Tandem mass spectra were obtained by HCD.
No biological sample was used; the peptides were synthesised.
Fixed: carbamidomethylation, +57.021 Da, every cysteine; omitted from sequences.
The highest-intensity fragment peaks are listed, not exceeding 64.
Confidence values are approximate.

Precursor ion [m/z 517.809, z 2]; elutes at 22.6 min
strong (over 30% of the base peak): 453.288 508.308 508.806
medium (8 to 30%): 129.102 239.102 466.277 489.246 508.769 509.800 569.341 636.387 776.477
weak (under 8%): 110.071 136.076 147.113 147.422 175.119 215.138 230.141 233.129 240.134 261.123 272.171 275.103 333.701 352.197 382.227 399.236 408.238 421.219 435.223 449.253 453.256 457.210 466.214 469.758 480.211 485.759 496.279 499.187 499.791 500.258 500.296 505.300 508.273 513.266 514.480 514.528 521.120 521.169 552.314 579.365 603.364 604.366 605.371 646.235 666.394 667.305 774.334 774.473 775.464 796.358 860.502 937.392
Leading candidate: ELRGLPPPR 0.99
Elemental formula: C46H79N15O12; Calculated monoisotopic mass: 1033.6033 Da; Bond coverage: 7 of 8; Order not shown by the fragments: L2-R3
Interpreted peaks: y1+ at 175.119, y2+ at 272.171, y4+ at 466.277, y5+ at 579.365, y6+ at 636.387, y8++ at 453.288, b3+ at 399.236, b5+ at 569.341, b6+ at 666.394, b6++ at 333.701, b7++ at 382.227, b8+ at 860.502, y3-NH3+ at 352.197, y4-NH3+ at 449.253, y7-NH3+ at 775.464, b5-NH3+ at 552.314, a2+ at 215.138, p-H2O++ at 508.806